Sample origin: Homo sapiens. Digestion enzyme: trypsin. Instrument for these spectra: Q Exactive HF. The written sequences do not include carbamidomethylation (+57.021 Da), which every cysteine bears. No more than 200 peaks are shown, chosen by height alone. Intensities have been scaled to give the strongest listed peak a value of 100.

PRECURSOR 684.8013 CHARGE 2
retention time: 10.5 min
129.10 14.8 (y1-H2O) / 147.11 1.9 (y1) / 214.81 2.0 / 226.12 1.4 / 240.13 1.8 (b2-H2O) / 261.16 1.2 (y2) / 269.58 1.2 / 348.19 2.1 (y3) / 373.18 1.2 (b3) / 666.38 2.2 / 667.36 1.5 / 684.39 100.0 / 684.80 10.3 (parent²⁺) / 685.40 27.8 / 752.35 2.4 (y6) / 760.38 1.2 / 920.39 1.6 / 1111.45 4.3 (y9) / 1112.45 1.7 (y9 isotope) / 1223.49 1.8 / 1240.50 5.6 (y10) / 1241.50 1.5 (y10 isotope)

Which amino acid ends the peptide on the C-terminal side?
Residue: lysine (K).

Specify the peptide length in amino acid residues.
Residue count: 11.

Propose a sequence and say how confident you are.
  KEDEDFQESNK	99%

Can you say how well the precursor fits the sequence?
theoretical_mz=684.7993; error=+2.9 ppm.

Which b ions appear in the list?
b3.

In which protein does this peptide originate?
Ceruloplasmin (CP, P00450), residues 609 to 619.